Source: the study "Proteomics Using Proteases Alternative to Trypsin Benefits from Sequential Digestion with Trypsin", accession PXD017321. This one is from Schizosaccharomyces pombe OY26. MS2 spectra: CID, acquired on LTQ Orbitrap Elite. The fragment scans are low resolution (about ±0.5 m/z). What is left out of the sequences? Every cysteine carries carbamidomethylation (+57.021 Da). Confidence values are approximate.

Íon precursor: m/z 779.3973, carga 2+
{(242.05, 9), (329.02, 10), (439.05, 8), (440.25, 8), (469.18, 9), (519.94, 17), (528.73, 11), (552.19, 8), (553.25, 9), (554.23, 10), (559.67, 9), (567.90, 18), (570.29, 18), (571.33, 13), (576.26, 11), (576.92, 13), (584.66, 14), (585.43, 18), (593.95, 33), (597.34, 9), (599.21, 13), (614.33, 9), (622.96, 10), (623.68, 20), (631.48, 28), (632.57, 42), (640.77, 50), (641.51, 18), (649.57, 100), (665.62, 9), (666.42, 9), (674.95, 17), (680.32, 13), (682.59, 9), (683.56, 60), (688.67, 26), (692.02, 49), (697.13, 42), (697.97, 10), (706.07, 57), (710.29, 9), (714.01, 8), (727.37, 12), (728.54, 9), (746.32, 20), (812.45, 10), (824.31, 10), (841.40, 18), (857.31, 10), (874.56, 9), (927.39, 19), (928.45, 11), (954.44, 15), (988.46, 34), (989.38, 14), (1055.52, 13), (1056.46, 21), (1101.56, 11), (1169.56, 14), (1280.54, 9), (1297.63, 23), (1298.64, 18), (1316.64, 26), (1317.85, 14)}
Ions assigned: 242.05 b2; 329.02 b3; 440.25 b4-17; 553.25 b5-17; 570.29 b5; 585.43 b10^2+; 614.33 y5-17; 649.57 b11^2+; 666.42 b6-18; 706.07 b12^2+; 746.32 y6; 812.45 b7; 927.39 b8; 928.45 b8 isotope; 988.46 y8; 989.38 y8 isotope; 1055.52 b9; 1101.56 y9; 1169.56 b10; 1280.54 b11-17; 1297.63 b11; 1316.64 y11
Best hit: LQSQLNQDKNQIE (prob. 0.99)
PTMs: none; Elemental formula: C64H108N20O25; Calculated mass: 1556.7794 Da; Share of listed intensity explained: 37%; Cleavages seen: 10 of 12; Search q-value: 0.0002; From protein: Intracellular protein transport protein uso1 (uso1, Q09857); Order not shown by the fragments: L1-Q2, N6-Q7